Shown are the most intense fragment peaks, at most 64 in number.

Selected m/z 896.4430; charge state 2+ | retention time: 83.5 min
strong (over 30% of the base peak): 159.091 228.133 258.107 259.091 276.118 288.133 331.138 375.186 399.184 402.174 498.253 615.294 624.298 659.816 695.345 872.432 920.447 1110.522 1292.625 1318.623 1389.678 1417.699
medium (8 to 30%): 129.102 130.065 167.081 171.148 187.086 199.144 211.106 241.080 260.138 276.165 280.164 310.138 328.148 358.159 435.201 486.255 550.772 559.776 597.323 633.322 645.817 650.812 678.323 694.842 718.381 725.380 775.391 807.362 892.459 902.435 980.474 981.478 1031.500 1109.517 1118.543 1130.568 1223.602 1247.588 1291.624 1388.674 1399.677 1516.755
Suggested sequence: TWFKDELPTEAVVQE 99%
Modifications: none
Chemical formula: C82H122N18O27
Calculated monoisotopic mass: 1790.8727 Da
Explained intensity: 66%
Cleavages seen: 10 of 14
Order taken from the database: T1-W2, K4-D5, P8-T9, Q14-E15
Fragment ions: 276.118 -> y2+ | 375.186 -> y3+ | 872.432 -> y8+ | 288.133 -> b2+ | 435.201 -> b3+ | 678.323 -> b5+ | 807.362 -> b6+ | 920.447 -> b7+ | 1118.543 -> b9+ | 559.776 -> b9++ | 1247.588 -> b10+ | 624.298 -> b10++ | 1318.623 -> b11+ | 659.816 -> b11++ | 1417.699 -> b12+ | 1516.755 -> b13+ | 258.107 -> y2-H2O+ | 259.091 -> y2-NH3+ | 358.159 -> y3-NH3+ | 902.435 -> b7-H2O+ | 550.772 -> b9-H2O++ | 615.294 -> b10-H2O++ | 650.812 -> b11-H2O++ | 1399.677 -> b12-H2O+ | 260.138 -> a2+ | 171.148 -> int VV-CO | 199.144 -> int VV | 228.133 -> int VQ | 310.138 -> int PTE-H2O | 328.148 -> int PTE | 399.184 -> int PTEA | 486.255 -> int KDEL | 498.253 -> int PTEAV | 597.323 -> int PTEAVV | 159.091 -> imm W

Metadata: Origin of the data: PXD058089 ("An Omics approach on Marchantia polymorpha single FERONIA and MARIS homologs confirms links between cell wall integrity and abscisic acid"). The material is from Marchantia polymorpha. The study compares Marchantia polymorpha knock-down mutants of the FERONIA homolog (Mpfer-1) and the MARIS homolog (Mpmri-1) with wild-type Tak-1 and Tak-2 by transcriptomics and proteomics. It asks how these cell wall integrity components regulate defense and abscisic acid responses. Sample conditions: run type: fraction series; material: thallus with rhizoids; pooled conditions: Tak-1, Tak-2, Mpfer-1, Mpmri-1; extract: strong cation exchange fractionation; fraction: SCX fraction 7. Proteolytic enzyme: trypsin. The measurements used Q Exactive Plus as the mass spectrometer and HCD for fragmentation.